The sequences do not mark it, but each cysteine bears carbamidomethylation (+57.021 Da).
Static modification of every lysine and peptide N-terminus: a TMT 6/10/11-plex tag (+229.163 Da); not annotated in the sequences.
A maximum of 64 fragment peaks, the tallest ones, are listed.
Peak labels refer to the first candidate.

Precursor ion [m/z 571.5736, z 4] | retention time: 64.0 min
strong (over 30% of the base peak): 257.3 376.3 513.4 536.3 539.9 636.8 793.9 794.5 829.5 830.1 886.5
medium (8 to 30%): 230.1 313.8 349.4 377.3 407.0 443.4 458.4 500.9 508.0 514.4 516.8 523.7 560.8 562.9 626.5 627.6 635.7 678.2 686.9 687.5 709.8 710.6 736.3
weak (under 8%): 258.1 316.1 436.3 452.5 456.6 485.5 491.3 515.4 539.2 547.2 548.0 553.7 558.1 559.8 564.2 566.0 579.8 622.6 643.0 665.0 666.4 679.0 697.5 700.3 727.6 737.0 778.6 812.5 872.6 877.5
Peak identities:
376.3: y1
513.4: y2
257.3: y2(2+)
626.5: y3
313.8: y3(2+)
697.5: y4
349.4: y4(2+)
812.5: y5
407.0: y5(2+)
635.7: y10(2+)
443.4: b5(2+)
508.0: b6(2+)
579.8: b8(2+)
686.9: b10(2+)
736.3: b11(2+)
793.9: b12(2+)
829.5: b13(2+)
886.5: b14(2+)
636.8: b9(2+) or b15(3+)
377.3: y1 isotope
514.4: y2 isotope
Proposed peptides:
  RELQEESGLTVDALHK (very high)
Molecular formula: C93[13C]8H169N25[15N]2O32
Monoisotopic mass: 2282.2636 Da
Error: +0.7 ppm
Bond coverage: 9 of 15
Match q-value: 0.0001
Protein match: Oxidized purine nucleoside triphosphate hydrolase (NUDT1, P36639)
Protein's organism: Homo sapiens
Neutral mass: 2282.265 Da

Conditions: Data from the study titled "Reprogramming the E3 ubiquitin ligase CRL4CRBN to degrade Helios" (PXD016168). Sample source (organism): Homo sapiens. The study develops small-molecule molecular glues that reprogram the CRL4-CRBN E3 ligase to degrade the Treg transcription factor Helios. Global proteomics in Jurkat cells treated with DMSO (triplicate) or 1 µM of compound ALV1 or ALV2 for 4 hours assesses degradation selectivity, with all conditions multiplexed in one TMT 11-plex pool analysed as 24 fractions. Conditions of this sample: run type: fraction series; strain: Jurkat; material: cells; health: T-cell acute lymphoblastic leukemia cell line; time: 4 hours; tmt channels: vehicle (DMSO) x3, ALV1 1 µM, ALV2 1 µM; fraction: 11. Enzyme used for proteolysis: trypsin. Fragmentation was carried out by CID, with Orbitrap Fusion Lumos as the instrument. Fragments were measured at unit resolution, so match them within 0.5 m/z.